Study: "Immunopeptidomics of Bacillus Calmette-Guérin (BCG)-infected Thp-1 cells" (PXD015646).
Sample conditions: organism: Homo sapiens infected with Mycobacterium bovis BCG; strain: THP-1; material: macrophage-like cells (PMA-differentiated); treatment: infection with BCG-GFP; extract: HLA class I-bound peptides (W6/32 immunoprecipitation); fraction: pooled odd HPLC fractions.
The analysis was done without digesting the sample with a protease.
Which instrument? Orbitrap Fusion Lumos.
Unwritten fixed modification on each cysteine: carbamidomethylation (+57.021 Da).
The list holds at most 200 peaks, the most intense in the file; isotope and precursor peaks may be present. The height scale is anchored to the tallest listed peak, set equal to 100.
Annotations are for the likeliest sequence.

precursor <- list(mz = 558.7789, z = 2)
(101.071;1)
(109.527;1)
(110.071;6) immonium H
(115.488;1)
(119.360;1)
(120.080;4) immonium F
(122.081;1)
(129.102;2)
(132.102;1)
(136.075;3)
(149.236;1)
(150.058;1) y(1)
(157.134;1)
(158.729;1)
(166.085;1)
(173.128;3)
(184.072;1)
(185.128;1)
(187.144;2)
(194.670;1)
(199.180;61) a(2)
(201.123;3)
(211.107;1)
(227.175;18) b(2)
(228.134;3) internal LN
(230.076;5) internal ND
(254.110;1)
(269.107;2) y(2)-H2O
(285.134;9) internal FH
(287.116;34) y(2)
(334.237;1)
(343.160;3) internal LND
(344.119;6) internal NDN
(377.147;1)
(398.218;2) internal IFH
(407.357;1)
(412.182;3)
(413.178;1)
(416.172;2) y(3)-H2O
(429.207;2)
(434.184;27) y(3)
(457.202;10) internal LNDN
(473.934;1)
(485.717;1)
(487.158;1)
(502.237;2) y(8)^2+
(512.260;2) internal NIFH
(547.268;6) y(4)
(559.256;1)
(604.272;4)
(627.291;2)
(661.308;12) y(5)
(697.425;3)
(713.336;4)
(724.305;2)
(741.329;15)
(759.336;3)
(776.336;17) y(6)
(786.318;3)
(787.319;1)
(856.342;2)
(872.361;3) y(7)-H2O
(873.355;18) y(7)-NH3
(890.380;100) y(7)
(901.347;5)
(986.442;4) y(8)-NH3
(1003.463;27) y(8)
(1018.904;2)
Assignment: LLNDNIFHM (0.99)
Monoisotopic mass: 1115.5434 Da | Mass error: -0.1 ppm | Explained intensity: 81% | Bond coverage: 8 of 8 | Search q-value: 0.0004 | Residues the ladder does not order: none